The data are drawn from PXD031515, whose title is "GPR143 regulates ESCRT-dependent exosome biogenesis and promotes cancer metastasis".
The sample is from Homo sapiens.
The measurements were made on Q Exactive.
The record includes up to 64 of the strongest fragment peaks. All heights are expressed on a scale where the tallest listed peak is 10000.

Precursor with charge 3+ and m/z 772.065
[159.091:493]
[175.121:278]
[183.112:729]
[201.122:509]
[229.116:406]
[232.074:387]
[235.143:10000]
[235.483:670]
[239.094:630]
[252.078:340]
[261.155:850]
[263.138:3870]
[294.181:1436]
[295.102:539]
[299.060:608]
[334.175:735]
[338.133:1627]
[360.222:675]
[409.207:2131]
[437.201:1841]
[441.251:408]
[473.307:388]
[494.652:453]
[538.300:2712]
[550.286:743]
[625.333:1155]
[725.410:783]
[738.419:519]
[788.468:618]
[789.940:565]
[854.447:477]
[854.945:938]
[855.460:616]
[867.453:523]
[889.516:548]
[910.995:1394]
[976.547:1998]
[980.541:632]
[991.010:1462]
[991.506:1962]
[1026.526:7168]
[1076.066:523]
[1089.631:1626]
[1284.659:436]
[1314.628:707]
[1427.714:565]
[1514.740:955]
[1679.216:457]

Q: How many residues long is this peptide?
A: A total of 19 residues.

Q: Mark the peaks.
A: 294.181 y2, 441.251 y3, 538.300 y4, 625.333 y5, 738.419 y6, 867.453 y7, 980.541 y8, 725.410 y12²⁺, 789.940 y13²⁺, 854.447 y14²⁺, 910.995 y15²⁺, 991.010 y16²⁺, 1026.526 y17²⁺, 1076.066 y18²⁺, 263.138 b2, 334.175 b3, 235.143 a2, 183.112 int IS-H2O, 201.122 int IS, 232.074 int AC[Carbamidomethyl], 854.945 y14²⁺+i, 855.460 y14²⁺+2i, 991.506 y16²⁺+i

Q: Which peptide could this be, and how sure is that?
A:
1) YVAC[Carbamidomethyl]LEELREALEISPFFK - secure, 99%

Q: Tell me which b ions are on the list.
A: b2 and b3.